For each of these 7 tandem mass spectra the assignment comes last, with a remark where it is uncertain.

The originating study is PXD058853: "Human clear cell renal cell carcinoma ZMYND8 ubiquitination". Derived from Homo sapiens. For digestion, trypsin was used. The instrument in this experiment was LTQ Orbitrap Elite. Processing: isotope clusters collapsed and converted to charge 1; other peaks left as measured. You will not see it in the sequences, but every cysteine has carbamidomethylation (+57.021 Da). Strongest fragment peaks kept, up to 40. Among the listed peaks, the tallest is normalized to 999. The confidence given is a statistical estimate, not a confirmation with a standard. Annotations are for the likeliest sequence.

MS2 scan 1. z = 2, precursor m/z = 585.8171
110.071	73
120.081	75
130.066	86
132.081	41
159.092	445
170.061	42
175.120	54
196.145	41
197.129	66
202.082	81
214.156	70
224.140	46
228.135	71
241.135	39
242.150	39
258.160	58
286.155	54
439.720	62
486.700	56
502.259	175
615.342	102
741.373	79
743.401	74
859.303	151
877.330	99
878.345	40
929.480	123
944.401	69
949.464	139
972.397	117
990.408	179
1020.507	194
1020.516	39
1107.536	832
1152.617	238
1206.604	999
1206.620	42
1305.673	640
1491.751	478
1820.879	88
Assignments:
175.120: y1 +R
502.259: y4 +PTE
615.342: y5 +L
743.401: y6 +Q
929.480: y7 +W
242.150: b2 +QL
224.140: b2-H2O
214.156: a2
159.092: imm W
Shortlist:
* QLWQLPTER (confidence 90%)

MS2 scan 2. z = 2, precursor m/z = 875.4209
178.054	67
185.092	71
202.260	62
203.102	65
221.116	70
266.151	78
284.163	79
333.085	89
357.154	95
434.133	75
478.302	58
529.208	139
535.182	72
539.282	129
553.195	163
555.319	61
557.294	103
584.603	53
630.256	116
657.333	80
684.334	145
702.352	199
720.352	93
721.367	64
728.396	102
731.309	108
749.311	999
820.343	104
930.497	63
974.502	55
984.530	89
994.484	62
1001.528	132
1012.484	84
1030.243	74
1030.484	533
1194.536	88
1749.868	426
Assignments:
221.116: y2 +TT
553.195: y5 +CGD
749.311: y7 +PV
820.343: y8 +A
1030.484: y10 +PL
203.102: b2 +TT
557.294: b6
720.352: b7 +Y
930.497: b9 +PL
1001.528: b10 +A
535.182: y5-H2O
731.309: y7-H2O
1012.484: y10-H2O
185.092: b2-H2O
539.282: b6-H2O
702.352: b7-H2O
333.085: int CGD
434.133: int CGDT
478.302: int PLAPV
529.208: int PVCGD
630.256: int PVCGDT
Shortlist:
* TTAPSVYPLAPVCGDTT (confidence 90%)

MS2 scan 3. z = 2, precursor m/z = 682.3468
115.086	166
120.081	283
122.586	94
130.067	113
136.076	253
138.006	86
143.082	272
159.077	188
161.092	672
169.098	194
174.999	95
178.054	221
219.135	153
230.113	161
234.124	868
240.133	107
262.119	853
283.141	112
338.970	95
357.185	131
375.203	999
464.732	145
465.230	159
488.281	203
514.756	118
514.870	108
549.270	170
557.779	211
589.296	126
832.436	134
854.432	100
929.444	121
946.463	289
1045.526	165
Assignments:
161.092: y2 +AA
262.119: b2 +NF
375.203: b3 +I
946.463: b8
1045.526: b9 +V
143.082: y2-H2O
929.444: b8-NH3
234.124: a2
159.077: int SA
230.113: int QT
120.081: imm F
Shortlist:
* NFILDQTNVSAAA (confidence 99%)

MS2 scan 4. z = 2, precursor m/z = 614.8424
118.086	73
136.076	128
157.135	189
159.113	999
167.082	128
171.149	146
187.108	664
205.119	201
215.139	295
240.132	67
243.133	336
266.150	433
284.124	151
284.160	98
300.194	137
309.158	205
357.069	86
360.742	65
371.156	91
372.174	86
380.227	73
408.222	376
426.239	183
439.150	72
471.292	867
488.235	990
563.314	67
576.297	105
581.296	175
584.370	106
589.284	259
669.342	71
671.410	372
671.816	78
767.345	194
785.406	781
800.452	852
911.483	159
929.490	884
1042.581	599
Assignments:
671.410: y6
800.452: y7 +E
929.490: y8 +E
1042.581: y9 +I
187.108: b2 +VS
300.194: b3 +I
911.483: y8-H2O
159.113: a2
284.124: int PEG
372.174: int IEE
Shortlist:
* VSIEEPEGKLK (confidence 70%)
* something unlisted (confidence 30%)

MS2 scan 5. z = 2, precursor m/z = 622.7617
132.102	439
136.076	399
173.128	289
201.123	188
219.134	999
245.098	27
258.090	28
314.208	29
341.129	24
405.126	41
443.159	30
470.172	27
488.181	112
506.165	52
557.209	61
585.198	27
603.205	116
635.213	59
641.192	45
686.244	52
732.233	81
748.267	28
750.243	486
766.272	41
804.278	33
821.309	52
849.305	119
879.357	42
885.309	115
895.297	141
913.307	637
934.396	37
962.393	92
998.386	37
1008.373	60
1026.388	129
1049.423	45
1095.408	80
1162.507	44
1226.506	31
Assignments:
132.102: y1 +L
219.134: y2 +S
245.098: b2 +M[Oxidation]P
405.126: b3 +C
635.213: b5 +TE
750.243: b6 +D
913.307: b7 +Y
1026.388: b8 +L
201.123: y2-H2O
314.208: y3-H2O
341.129: b3-CH4SO
686.244: b6-CH4SO
732.233: b6-H2O
849.305: b7-CH4SO
895.297: b7-H2O
962.393: b8-CH4SO
1008.373: b8-H2O
1049.423: b9-CH4SO
1095.408: b9-H2O
885.309: a7
258.090: int PC
488.181: int PCTE
603.205: int PCTED
766.272: int PCTEDY
136.076: imm Y
Shortlist:
* M[Oxidation]PCTEDYLSL (confidence 98%)

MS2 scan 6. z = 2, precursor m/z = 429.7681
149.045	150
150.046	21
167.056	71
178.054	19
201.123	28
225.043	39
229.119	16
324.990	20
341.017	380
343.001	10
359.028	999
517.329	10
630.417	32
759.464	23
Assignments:
517.329: y5
630.417: y6 +L
759.464: y7 +E
229.119: b2 +VE
201.123: a2
Shortlist:
* VELSLLGK (confidence 85%)
* something unlisted (confidence 15%)

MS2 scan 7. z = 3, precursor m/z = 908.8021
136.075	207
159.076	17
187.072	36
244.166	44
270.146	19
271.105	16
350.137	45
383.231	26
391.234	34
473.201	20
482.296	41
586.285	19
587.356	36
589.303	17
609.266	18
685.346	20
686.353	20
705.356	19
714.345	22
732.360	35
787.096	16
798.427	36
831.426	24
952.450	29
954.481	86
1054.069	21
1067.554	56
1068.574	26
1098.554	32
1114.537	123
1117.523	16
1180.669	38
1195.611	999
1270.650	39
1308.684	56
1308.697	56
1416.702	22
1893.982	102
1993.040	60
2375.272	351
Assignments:
244.166: y2 +PK
391.234: y3 +F
587.356: y5 +PV
1098.554: y10
1195.611: y11 +P
1308.697: y12 +I
1893.982: y18
1993.040: y19 +V
2375.272: y23
187.072: b2 +GE
350.137: b3 +Y
732.360: b7
831.426: b8 +V
1416.702: b14
589.303: y11-H2O^2+
714.345: b7-H2O
159.076: a2
270.146: int PAT
383.231: int PATL
482.296: int PATLV
609.266: int PSGTEH
136.075: imm Y
Shortlist:
* GEYPATLVSQGAEIIPSGTEHPVFPK (confidence 90%)